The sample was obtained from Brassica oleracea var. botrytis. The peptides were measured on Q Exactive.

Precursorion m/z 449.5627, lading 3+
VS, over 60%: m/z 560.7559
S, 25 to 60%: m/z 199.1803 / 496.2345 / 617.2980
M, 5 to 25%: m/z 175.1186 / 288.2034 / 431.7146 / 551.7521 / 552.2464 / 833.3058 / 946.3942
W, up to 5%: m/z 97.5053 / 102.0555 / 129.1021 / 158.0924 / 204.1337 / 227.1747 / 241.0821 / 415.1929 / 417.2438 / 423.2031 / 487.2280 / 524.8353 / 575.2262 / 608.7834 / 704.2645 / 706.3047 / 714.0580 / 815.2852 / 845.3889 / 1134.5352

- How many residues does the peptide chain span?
  Residues: 10.

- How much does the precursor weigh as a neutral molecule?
  Neutral mass: 1345.666 Da; formula: (m/z − 1.00728) × 3.

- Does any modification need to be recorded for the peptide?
  Yes, namely carbamidomethylation on C6.

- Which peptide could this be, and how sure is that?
  LIEERC(+57.02)EELR
How sure: high

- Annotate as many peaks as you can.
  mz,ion
102.0555,Imm-E
158.0924,y1-17
175.1186,y1
199.1803,a2
227.1747,b2
288.2034,y2
415.1929,internal EER
417.2438,y3
423.2031,y6-17(2+)
431.7146,y6(2+)
487.2280,y7-18(2+)
496.2345,y7(2+)
551.7521,y8-18(2+)
552.2464,y8-17(2+)
560.7559,y8(2+)
575.2262,internal EERC(+57.02)
608.7834,y9-17(2+)
617.2980,y9(2+)
845.3889,y6-17

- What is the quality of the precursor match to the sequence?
  Calculation gives m/z 449.5626, hence an error of +0.2 ppm.